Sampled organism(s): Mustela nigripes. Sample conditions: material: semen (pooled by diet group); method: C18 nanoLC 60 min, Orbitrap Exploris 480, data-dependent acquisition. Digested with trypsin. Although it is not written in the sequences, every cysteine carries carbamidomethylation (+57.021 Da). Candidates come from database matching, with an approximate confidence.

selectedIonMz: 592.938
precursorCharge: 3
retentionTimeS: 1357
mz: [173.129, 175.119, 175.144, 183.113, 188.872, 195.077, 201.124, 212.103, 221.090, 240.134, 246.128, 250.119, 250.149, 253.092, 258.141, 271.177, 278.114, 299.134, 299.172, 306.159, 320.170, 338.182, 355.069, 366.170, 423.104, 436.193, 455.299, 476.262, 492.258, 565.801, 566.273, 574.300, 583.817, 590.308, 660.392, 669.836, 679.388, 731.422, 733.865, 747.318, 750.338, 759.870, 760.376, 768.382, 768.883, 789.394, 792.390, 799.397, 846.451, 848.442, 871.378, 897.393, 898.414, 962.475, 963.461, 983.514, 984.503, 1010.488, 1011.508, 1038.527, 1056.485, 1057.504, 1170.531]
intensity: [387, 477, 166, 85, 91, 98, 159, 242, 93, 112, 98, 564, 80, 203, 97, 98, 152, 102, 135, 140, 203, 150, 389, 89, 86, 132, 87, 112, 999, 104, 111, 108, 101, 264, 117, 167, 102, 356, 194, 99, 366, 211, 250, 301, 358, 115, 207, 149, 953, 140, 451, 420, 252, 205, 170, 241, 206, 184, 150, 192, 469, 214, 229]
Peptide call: NYSNKCLFCNAVMR
Estimated probability: 0.99
Formula: C74H117N23O22S3; Explained intensity: 18%; Backbone bonds with an ion: 8 of 13; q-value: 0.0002; Stretches of unproven order: N1-Y2, S3-K5, L7-F8, A11-V12
Assigned peaks: 175.12 [y1]; 250.12 [a2]; 278.11 [b2]; 306.16 [y2]; 476.26 [y4]; 590.31 [y5]; 750.34 [y6]; 1010.49 [y8]; 1170.53 [y9]